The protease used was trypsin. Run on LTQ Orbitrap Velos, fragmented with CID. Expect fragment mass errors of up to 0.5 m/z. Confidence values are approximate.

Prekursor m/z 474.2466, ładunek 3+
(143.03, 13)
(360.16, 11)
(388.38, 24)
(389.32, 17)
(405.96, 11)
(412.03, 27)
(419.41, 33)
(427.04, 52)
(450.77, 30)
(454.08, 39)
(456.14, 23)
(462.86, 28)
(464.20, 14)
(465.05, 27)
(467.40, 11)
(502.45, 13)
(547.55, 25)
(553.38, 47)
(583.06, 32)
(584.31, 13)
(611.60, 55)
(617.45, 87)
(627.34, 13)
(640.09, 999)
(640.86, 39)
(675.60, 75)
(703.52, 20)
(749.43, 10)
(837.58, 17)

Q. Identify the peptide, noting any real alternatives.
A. AAGGAQKPLMDYAK (near certain)

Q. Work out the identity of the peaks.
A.
y7^2: 419.41
y12^3: 427.04
y13^3: 450.77
b6: 456.14
y9^2: 547.55
y10^2: 583.06
b7: 584.31
y11^2: 611.60
y12^2: 640.09
y13^2: 675.60

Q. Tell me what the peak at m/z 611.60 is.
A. The peak at m/z 611.60 is the ion y11^2, which here means the last 11 residues (GAQKPLMDYAK), charge 2+.